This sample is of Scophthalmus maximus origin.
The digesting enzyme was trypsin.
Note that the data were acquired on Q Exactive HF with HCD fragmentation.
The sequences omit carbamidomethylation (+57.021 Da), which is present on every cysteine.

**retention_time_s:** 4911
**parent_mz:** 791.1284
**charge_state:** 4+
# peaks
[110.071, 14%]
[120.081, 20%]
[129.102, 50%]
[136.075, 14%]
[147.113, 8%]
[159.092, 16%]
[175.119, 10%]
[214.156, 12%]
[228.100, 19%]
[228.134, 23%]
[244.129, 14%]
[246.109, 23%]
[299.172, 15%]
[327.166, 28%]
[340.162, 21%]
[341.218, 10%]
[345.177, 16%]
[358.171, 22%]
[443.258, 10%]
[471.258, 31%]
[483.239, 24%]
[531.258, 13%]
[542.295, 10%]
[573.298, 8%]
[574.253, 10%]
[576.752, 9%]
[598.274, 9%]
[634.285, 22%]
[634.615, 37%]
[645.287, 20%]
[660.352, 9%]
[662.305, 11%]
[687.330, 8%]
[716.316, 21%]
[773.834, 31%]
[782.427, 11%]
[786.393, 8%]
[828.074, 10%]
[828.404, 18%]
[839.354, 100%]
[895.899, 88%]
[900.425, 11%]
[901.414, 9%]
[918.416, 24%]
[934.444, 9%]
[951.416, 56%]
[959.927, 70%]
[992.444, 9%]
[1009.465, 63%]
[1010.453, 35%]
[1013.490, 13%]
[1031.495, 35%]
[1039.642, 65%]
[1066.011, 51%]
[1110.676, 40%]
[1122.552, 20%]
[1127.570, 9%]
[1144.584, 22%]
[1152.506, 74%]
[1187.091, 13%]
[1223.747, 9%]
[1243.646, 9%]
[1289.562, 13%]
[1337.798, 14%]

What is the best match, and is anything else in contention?
SGTVWMQQILVQIMDAAHPEQAEDGHNR, 99%

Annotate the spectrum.
110.071 imm H; 159.092 imm W; 175.119 y1+; 228.100 b3-H2O+; 228.134 internal VQ; 246.109 b3+; 327.166 b4-H2O+; 341.218 internal LVQ; 345.177 b4+; 483.239 y4+; 531.258 b5+; 576.752 y10++; 598.274 y5+; 645.287 y11++; 662.305 b6+; 716.316 y13++; 773.834 y14++; 839.354 y15++; 895.899 y16++; 918.416 b8+; 951.416 y17-NH3++; 959.927 y17++; 1009.465 y18++; 1013.490 b9-H2O+; 1031.495 b9+; 1066.011 y19++; 1122.552 y20++; 1127.570 b10-NH3+; 1144.584 b10+; 1152.506 y10+; 1243.646 b11+; 1289.562 y11+

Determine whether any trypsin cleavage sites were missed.
It has none.